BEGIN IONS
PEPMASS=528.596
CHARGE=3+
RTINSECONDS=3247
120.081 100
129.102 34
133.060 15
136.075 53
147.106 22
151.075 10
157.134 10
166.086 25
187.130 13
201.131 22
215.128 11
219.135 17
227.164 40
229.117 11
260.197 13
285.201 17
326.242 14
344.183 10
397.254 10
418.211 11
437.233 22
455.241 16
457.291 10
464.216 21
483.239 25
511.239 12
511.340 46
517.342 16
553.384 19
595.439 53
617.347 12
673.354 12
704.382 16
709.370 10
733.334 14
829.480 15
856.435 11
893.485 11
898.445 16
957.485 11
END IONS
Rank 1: HLFGYDFSIEDLK - more likely than not
Observed mass: 1582.766 Da
Ion assignments: 120.08 -> immonium F; 129.10 -> y1-18; 136.08 -> immonium Y; 260.20 -> y2; 344.18 -> y6-17(2+); 437.23 -> b4-18; 455.24 -> b4; 617.35 -> y5; 704.38 -> y6; 733.33 -> b6

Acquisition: Proteins were cut into peptides with trypsin.